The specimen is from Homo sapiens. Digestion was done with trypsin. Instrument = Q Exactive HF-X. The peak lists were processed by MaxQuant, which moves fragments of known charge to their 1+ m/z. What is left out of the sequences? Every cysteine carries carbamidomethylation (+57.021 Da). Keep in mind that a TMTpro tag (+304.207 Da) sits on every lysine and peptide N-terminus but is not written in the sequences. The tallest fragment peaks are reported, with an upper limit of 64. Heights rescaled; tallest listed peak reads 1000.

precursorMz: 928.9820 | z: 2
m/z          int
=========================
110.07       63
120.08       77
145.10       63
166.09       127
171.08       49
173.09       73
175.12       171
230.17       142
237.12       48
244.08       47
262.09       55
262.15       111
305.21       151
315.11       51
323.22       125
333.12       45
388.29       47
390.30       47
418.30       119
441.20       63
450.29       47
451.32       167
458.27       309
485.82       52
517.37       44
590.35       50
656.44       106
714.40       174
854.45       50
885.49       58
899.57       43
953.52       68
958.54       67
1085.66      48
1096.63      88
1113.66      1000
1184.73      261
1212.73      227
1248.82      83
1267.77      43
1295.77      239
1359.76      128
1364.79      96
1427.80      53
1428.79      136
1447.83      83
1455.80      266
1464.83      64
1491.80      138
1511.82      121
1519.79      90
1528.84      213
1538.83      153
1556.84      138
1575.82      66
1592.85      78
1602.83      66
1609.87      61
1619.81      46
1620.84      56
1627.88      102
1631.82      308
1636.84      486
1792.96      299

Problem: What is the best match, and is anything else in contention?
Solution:
1. LVRPEVDVM[+15.9949]CTAF 0.99

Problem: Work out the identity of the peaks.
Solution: 166.09 y1 | 237.12 y2 | 418.30 b1 | 517.37 b2 | 899.57 b5 | 1113.66 b7 | 1212.73 b8 | 1359.76 b9 | 1519.79 b10 | 1620.84 b11 | 656.44 b3-NH3 | 1096.63 b7-NH3 | 1295.77 b9-CH4SO | 1455.80 b10-CH4SO | 1556.84 b11-CH4SO | 1602.83 b11-H2O | 1627.88 b12-CH4SO | 390.30 a1 | 1085.66 a7 | 1184.73 a8 | 1491.80 a10 | 1592.85 a11 | 315.11 CTA-H2O internal | 333.12 CTA internal | 441.20 PEVD internal | 120.08 imm. F | 305.21 whole tag

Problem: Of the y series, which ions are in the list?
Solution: y1 and y2.

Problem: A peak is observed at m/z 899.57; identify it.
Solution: m/z 899.57 is b5: the first 5 residues (LVRPE), charge 1+.

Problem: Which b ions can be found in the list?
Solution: b1, b2, b5, b7, b8, b9, b10 and b11.